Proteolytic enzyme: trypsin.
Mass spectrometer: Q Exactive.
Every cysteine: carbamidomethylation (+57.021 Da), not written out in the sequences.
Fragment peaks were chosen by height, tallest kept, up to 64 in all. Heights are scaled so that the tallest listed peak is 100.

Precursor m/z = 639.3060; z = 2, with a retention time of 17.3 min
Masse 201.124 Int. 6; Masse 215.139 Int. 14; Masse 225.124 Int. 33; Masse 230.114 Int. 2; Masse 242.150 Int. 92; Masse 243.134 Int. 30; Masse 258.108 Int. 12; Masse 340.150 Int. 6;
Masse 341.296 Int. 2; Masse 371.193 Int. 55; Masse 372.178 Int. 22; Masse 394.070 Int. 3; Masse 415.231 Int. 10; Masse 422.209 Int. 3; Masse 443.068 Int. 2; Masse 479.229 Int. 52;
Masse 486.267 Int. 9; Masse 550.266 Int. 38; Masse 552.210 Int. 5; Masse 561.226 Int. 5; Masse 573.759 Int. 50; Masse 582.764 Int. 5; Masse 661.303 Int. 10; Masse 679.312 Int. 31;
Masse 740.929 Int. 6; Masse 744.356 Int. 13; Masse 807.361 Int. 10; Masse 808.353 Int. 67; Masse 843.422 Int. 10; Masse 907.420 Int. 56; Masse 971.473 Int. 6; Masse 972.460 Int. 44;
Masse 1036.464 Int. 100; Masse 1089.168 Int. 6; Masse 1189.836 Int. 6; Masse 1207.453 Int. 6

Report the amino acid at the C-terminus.
It is lysine (K).

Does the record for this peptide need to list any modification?
Yes: deamidation on Q6 and oxidation on M10.

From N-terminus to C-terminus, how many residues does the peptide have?
Its length is 12 residues.

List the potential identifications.
1) IQEVEQ[Deamidated]AGGM[Oxidation]AK, 0.99

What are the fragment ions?
y10 = 1036.464; b2 = 242.150; y8 = 808.353; y9 = 907.420; b3 = 371.193; y5 = 479.229; y11-H2O²⁺ = 573.759; y10-CH4SO = 972.460; y6 = 550.266; b2-NH3 = 225.124; y7 = 679.312; y8-CH4SO = 744.356; int QE = 258.108; y9-CH4SO = 843.422; y5-CH4SO = 415.231; y6-CH4SO = 486.267; y2-NH3 = 201.124; y11²⁺ = 582.764; y4 = 422.209; int QE-CO = 230.114

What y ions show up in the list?
y4, y5, y6, y7, y8, y9, y10 and y11.

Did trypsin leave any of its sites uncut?
No site was missed.

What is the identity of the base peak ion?
The ion y10 accounts for m/z 1036.464: the last 10 residues (EVEQAGGMAK), charge 1+.